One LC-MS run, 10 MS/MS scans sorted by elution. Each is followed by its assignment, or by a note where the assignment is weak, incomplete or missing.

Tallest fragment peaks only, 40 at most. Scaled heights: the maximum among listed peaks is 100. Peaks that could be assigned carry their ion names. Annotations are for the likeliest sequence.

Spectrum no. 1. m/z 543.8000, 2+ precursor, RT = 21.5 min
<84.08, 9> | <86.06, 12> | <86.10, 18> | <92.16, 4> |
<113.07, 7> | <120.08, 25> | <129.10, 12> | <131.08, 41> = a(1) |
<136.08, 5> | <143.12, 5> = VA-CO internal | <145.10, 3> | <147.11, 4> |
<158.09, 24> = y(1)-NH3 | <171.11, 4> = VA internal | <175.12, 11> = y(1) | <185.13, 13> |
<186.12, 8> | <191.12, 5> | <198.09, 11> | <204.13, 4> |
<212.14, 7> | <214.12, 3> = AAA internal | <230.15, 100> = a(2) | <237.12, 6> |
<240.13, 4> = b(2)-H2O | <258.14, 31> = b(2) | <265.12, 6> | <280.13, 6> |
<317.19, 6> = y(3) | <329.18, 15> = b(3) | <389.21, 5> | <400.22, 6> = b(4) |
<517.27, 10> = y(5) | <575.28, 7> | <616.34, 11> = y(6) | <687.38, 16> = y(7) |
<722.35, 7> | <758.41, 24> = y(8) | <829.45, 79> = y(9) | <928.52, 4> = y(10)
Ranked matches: {"[+57.0215]-TVAAAVAEAAR": "85%", "something else": "15%"}
Formula: C45H79N15O16; Error: +2.3 ppm; Intensity explained: 68%; From protein: Malic protein NAD-binding protein (Cthe_0344, A3DCA3); Precursor neutral mass: 1085.585 Da

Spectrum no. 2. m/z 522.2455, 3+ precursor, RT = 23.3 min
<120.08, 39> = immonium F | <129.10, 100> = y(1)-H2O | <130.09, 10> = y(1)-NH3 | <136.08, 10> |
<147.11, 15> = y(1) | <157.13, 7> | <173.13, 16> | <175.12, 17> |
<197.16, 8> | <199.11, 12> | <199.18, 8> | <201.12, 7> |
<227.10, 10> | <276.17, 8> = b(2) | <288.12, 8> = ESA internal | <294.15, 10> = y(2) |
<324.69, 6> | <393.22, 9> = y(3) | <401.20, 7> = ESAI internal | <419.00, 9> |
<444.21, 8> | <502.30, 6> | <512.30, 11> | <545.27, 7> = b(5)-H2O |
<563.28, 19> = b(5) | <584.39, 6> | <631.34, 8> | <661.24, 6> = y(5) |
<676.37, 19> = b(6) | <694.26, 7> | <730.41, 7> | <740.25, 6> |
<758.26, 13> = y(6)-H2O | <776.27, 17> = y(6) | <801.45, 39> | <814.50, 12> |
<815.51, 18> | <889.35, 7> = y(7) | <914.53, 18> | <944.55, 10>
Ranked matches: {"FKESAIIDEDVM[+15.9949]K plus an aluminium ion in place of three protons (+23.958 Da), site not determined": "90%"}
From protein: Acetate kinase (ackA, O52594); Precursor neutral mass: 1563.715 Da

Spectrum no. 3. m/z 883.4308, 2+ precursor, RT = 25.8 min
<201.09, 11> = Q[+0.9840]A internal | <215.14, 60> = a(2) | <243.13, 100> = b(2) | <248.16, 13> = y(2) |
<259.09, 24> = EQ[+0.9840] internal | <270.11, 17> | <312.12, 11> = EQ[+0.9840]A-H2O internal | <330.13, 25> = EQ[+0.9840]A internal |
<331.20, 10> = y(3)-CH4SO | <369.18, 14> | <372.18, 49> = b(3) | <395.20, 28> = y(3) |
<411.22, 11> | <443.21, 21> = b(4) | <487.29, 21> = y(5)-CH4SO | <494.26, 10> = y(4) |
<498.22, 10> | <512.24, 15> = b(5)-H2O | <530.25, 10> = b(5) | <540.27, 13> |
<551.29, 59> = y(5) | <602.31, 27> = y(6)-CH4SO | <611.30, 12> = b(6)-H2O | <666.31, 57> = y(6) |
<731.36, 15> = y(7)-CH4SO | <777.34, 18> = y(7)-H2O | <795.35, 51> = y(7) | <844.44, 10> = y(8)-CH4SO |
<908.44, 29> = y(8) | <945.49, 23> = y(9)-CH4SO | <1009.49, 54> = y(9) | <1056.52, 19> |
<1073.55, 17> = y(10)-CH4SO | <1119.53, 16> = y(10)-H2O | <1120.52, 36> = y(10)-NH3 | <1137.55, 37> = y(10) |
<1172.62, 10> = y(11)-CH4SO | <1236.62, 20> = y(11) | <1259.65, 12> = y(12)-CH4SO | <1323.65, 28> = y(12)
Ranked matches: {"LEQ[+0.9840]ASVQTIEN[+0.9840]GVM[+15.9949]TK": "99%"}
Formula: C73H124N18O30S; Error: +1.1 ppm; Intensity explained: 92%; From protein: Isocitrate dehydrogenase [NADP] (Cthe_0285, A3DC45); Precursor neutral mass: 1764.847 Da

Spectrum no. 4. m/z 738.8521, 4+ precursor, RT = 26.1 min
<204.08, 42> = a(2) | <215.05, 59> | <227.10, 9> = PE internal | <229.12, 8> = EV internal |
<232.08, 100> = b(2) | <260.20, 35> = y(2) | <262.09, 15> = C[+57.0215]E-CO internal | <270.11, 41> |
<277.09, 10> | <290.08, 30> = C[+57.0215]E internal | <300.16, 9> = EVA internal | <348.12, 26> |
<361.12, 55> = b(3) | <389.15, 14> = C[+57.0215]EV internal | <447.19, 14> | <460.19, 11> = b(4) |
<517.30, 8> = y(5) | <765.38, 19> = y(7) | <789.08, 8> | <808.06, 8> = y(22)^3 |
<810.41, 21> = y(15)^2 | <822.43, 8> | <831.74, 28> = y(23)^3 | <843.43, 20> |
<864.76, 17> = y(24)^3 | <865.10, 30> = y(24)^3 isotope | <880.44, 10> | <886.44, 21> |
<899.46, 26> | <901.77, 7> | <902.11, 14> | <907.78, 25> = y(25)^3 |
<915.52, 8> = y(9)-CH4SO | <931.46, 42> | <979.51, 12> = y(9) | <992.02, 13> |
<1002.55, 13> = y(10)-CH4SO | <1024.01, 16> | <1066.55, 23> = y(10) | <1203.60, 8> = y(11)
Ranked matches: {"AC[+57.0215]EVAEM[+31.9898]VGKPEIAMTHSTITM[+15.9949]GAELK": "35%", "something else": "65%"}
Precursor neutral mass: 2951.379 Da

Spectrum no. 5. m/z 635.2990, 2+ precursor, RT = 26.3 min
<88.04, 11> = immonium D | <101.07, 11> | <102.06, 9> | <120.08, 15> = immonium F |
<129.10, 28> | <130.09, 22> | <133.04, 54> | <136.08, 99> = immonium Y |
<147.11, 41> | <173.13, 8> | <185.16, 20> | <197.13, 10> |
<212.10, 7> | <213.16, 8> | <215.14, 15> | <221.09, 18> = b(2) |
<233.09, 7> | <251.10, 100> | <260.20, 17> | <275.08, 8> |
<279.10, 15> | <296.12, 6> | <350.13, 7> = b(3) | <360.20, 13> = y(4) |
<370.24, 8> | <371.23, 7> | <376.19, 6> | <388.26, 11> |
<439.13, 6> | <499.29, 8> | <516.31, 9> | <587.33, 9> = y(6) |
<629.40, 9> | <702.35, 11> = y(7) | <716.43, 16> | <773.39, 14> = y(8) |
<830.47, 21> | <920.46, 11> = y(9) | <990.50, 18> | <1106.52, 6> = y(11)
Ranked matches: {"YGQ[+0.9840]FADNIGAGR": "99%"}
Formula: C55H80N16O19; Error: +3.8 ppm; Intensity explained: 30%; From protein: Chorismate synthase (aroC, A3DDD8); Precursor neutral mass: 1268.583 Da
Probable second peptide in the scan: DYC[+57.0215]NSLQQLK, charge 2, m/z 634.80; its peaks: y(1) (147.11); y(2) (260.20); b(2) (279.10); y(3) (388.26); b(3) (439.13); y(4) (516.31); y(5) (629.40); y(6) (716.43); y(7) (830.47); y(8) (990.50)

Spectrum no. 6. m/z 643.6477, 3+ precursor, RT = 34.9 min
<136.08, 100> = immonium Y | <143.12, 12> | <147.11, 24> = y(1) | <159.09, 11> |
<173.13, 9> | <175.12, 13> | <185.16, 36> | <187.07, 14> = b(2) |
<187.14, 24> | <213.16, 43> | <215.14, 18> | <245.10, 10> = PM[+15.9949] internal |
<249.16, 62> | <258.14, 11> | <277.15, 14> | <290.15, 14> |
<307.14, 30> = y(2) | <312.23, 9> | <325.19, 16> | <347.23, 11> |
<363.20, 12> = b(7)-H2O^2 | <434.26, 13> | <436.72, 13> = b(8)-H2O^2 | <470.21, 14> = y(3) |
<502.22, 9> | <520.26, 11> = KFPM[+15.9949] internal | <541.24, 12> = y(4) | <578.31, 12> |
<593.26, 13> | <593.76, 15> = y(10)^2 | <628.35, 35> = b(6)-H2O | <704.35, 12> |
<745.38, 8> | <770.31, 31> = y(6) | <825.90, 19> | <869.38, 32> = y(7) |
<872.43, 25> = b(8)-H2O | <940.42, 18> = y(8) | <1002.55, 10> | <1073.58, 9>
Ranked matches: {"EGALKFPM[+15.9949]VAVNN[+0.9840]AYC[+57.0215]K": "60%", "EGALKFPM[+15.9949]VAVN[+0.9840]NAYC[+57.0215]K": "35%"}
From protein: Adenosylhomocysteinase (ahcY, A3DEQ3); Precursor neutral mass: 1927.921 Da

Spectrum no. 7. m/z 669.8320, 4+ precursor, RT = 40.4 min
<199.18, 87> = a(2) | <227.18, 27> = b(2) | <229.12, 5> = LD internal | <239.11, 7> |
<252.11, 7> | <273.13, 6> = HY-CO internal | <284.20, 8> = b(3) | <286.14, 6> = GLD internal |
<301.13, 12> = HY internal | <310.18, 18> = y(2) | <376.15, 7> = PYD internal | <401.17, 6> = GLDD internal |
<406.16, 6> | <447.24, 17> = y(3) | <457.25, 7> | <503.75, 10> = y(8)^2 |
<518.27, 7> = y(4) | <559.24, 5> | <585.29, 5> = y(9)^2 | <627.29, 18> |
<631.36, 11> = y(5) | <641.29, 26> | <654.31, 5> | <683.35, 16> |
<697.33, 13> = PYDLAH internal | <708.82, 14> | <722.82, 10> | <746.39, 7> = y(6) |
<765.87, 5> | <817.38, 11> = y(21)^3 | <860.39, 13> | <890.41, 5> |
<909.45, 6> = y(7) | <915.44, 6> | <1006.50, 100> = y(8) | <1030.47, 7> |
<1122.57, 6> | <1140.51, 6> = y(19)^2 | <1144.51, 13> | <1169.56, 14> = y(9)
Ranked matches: {"ILGLDDSALKNN[+0.9840]N[+0.9840]HYPYDLAHYK": "30%", "ILGLDDSALKN[+0.9840]NN[+0.9840]HYPYDLAHYK": "25%", "ILGLDDSALKN[+0.9840]N[+0.9840]NHYPYDLAHYK": "25%", "something else": "20%"}
From protein: DUF1911 domain-containing protein (Cthe_2826, A3DJ96); Precursor neutral mass: 2675.299 Da

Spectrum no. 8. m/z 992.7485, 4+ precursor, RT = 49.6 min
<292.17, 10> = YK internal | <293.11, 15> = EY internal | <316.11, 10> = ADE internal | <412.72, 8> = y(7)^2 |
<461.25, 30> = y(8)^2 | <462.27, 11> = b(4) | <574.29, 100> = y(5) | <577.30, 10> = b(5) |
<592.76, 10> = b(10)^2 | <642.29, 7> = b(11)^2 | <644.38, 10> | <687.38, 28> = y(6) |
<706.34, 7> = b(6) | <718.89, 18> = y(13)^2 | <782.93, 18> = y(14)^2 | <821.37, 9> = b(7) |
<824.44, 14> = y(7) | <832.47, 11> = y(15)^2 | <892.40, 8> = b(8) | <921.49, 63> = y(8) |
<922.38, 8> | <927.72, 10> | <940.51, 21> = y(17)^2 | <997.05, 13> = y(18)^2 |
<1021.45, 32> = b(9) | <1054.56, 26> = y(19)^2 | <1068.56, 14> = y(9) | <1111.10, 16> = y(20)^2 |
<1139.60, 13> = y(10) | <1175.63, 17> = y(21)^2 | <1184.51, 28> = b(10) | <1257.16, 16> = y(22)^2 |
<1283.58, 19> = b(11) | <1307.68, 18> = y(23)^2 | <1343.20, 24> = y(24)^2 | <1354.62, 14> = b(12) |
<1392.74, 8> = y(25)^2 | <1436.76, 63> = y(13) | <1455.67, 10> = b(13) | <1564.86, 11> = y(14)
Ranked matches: {"VYKADEDAEYVATYEIDLSQ[+0.9840]VKPTVAFPHLPSNTR": "95%"}
Formula: C179H271N43O59; Error: +3.1 ppm; Intensity explained: 96%; From protein: 3-isopropylmalate dehydratase large subunit (leuC, A3DHI4); Precursor neutral mass: 3966.965 Da

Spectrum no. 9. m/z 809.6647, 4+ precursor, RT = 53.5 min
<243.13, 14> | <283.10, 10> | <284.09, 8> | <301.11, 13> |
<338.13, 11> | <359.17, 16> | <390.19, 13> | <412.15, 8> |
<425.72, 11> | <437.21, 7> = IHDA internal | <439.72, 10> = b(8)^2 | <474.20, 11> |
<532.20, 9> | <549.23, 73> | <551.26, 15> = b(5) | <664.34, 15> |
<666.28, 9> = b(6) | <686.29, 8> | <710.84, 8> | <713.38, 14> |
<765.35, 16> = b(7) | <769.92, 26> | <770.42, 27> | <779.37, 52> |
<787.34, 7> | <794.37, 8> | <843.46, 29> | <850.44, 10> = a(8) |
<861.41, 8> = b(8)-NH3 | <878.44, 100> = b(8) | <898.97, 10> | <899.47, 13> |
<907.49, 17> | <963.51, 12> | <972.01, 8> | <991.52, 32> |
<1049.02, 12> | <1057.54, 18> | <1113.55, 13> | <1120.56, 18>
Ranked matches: {"NIHDADVIKC[+57.0215]LKLLTFVPM[+15.9949]EEIEEYAK with an M+1 precursor": "40%", "something else": "60%"}
Precursor neutral mass: 3234.630 Da (M+1 peak)

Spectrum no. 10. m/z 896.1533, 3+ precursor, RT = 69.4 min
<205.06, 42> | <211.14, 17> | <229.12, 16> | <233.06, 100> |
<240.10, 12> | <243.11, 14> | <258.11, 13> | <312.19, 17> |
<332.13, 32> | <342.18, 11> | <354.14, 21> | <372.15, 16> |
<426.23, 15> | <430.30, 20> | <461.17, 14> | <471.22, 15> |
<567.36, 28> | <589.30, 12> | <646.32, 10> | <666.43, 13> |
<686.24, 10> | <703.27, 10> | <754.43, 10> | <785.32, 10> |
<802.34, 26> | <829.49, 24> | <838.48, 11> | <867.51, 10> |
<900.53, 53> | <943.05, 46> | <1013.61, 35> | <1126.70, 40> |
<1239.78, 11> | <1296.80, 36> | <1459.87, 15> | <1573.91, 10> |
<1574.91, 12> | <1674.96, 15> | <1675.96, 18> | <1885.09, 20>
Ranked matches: unidentified
Precursor neutral mass: 2685.438 Da

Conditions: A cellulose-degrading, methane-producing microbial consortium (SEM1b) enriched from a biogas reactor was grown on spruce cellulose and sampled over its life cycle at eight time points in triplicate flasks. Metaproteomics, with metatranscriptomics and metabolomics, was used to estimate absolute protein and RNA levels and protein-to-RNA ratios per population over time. Conditions of this sample: organism: SEM1b microbial consortium (Ruminiclostridium thermocellum, Coprothermobacter proteolyticus, Methanothermobacter thermautotrophicus and others); material: cells from culture; medium: spruce cellulose medium; time: 23 h. The sample was digested using trypsin. The instrument was Q Exactive, and the fragmentation method was HCD.